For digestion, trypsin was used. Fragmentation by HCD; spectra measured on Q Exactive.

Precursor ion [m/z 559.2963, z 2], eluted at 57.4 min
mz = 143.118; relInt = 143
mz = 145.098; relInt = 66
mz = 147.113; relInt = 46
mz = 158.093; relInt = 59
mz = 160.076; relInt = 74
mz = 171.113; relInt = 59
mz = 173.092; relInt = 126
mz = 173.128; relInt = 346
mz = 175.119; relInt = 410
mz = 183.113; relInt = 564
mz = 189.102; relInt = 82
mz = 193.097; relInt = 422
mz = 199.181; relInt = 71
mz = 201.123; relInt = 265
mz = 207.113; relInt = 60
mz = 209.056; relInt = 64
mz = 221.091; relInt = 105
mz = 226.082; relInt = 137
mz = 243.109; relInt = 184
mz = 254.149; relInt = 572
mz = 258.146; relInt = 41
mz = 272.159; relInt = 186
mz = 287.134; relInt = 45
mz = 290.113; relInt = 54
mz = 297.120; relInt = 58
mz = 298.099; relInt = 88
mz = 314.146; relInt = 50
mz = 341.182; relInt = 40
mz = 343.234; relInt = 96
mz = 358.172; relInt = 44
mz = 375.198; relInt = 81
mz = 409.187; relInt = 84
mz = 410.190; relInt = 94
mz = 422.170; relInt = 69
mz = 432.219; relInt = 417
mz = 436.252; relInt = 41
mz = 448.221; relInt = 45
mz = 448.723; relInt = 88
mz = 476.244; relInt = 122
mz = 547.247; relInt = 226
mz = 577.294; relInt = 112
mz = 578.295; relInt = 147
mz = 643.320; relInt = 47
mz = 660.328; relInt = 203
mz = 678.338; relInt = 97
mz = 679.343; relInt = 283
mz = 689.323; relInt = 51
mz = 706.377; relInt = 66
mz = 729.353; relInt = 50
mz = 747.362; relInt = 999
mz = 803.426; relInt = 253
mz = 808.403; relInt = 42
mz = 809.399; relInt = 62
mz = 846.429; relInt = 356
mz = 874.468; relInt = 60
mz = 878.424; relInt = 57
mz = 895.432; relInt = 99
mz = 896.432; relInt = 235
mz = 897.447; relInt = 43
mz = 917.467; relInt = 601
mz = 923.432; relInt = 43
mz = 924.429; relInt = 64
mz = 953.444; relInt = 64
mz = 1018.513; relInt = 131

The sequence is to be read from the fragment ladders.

The precursor ion (m/z 559.2963, charge 2+) has a neutral mass of 1116.578 Da.

y ladder from the C-terminus, baseline water + proton = 19.018:
y1 175.119: +156.101 = R
y3 375.198: +200.079 = a gap consistent with A + E
y4 432.219: +57.021 = G
y5 547.247: +115.028 = D
y6 660.328: +113.081 = L/I
y7 747.362: +87.034 = S
y8 846.429: +99.067 = V
y9 917.467: +71.038 = A
y10 1018.513: +101.046 = T
Beyond the last y ion, up to the whole peptide (MH+): 99.07 = V

From the N-terminus, the b series, with one proton (1.007) as its origin:
b2 201.123: +200.116 = a gap consistent with L/I + S, or T + V
b3 272.159: +71.036 = A

Sequence with mass gaps: VTAVSLDG[200.079 Da]R. L = Leu or Ile.

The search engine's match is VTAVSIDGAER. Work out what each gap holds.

200.079 Da is AE, whose residues add up to 200.080.
Its calculated mass is 1116.578 Da, and the precursor gives 1116.578.

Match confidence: firm, 99%
Annotation: 143.118: int. AV-CO, 145.098: int. TA-CO, 158.093: y(1)-NH3, 171.113: int. AV, 173.092: int. TA, 173.128: a(2), 175.119: y(1), 183.113: b(2)-H2O, 201.123: b(2), 254.149: b(3)-H2O, 258.146: int. AVS, 272.159: b(3), 287.134: y(2)-NH3, 358.172: y(3)-NH3, 375.198: y(3), 432.219: y(4), 547.247: y(5), 660.328: y(6), 729.353: y(7)-H2O, 747.362: y(7), 846.429: y(8), 917.467: y(9), 1018.513: y(10)